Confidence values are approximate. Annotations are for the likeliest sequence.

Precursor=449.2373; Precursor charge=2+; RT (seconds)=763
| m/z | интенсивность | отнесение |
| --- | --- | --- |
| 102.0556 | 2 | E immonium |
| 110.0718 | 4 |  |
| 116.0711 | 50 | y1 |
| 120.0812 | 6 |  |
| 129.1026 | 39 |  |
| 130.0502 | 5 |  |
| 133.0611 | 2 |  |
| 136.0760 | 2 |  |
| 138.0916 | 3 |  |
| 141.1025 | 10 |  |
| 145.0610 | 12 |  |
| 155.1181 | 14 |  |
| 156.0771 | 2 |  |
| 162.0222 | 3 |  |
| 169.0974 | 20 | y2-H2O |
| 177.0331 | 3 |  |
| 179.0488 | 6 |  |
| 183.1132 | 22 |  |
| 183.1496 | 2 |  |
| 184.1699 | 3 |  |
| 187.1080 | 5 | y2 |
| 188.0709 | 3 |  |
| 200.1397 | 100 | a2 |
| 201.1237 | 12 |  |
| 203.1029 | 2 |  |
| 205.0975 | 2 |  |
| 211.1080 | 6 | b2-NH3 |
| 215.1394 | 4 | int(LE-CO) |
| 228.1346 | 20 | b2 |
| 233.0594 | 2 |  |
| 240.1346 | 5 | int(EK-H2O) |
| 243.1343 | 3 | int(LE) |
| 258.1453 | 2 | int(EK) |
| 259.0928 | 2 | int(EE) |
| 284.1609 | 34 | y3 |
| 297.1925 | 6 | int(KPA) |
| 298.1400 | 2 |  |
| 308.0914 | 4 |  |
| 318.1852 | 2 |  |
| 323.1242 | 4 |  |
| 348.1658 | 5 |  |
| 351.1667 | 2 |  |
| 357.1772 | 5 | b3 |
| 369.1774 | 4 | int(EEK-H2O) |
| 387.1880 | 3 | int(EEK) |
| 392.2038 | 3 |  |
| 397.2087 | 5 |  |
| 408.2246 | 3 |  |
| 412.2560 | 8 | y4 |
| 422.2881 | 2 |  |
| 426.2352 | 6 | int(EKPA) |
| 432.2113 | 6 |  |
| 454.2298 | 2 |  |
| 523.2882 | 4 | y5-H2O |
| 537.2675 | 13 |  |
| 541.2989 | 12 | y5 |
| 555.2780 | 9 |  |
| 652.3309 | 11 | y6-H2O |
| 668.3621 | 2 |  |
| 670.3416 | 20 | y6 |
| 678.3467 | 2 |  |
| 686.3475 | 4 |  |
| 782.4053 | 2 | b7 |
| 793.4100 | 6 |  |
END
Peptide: NLEEKPAP
ID confidence: 99%
Mods: none
Mass error: -0.3 ppm
Matched intensity: 59%
Bonds covered: 6 of 7
Protein match: Apolipoprotein A-II (Apoa2, P09813)
Neutral mass: 896.460 Da

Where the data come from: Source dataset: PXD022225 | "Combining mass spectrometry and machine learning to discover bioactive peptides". In terms of species, the sample is from Mus musculus. The peptides went into the measurement without being digested by a protease. Fragmentation was carried out by HCD.